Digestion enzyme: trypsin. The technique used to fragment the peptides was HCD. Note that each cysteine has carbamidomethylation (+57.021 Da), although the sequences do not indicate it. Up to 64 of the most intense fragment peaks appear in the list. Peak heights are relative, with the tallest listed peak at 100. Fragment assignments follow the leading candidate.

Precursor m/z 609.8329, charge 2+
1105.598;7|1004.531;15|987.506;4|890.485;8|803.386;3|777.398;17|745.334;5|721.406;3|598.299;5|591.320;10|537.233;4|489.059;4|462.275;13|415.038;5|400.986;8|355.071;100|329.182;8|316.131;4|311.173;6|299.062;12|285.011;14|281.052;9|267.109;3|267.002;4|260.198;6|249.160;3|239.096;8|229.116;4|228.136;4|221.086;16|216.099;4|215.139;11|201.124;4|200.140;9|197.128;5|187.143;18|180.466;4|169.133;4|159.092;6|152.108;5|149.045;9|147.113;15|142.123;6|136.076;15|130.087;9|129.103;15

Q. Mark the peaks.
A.
y1 147.113
y2 260.198
y4 462.275
y5 591.320
y6 777.398
y7 890.485
y8 1004.531
b2 215.139
b3 329.182
y1-H2O 129.103
y1-NH3 130.087
y8-NH3 987.506
b2-H2O 197.128
b3-H2O 311.173
a2 187.143
imm W 159.092

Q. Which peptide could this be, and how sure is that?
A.
  LTNLWEMALK | 99%

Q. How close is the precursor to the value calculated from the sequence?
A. The calculated m/z equals 609.8312; accordingly, the error equals +2.8 ppm.